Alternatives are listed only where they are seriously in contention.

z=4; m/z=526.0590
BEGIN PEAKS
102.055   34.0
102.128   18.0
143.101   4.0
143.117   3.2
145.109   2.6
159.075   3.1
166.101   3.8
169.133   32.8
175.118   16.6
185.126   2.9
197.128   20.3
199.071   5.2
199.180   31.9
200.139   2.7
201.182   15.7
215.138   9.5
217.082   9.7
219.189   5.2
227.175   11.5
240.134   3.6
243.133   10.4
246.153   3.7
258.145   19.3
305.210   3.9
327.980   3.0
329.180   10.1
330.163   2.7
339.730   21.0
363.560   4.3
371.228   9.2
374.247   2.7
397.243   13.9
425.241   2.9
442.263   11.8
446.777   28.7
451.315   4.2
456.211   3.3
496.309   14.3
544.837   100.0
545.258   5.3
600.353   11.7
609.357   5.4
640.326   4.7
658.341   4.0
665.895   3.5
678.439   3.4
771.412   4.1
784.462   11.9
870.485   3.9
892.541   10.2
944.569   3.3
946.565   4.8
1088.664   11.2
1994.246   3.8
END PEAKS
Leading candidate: IISGLASELEPVVDK[iTRAQ8plex]AR, 0.98
Modified residues: an iTRAQ 8-plex tag on K15
Theoretical neutral mass: 2100.2097 Da
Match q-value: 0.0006
Source protein: 14kDa apolipoprotein (Q6SXN7)
Measured neutral mass: 2100.207 Da
Residues the ladder does not order: S3-G4, L5-E8
Ions assigned: 544.837: y7²⁺; 102.055: E immonium; 169.133: int. PV-CO; 199.180: a2; 446.777: y5²⁺; 339.730: y3²⁺; 197.128: int. PV; 258.145: int. ISG; 175.118: y1; 496.309: y6²⁺; 397.243: y4²⁺; 600.353: y8-H2O²⁺; 227.175: b2; 1088.664: y7; 243.133: int. EL; 892.541: y5; 329.180: int. SGLA; 217.082: int. SE; 215.138: int. EL-CO; 371.228: b4; 609.357: y8²⁺; 199.071: int. SE-H2O; 363.560: y7³⁺; 771.412: b8; 305.210: whole tag; 246.153: y2; 240.134: int. ISG-H2O; 665.895: y9²⁺; 159.075: int. AS; 185.126: int. LA; 330.163: int. SEL

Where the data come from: Taxonomy: Ctenopharyngodon idella. Peptides were produced with trypsin as the protease. Instrument of acquisition: Q Exactive.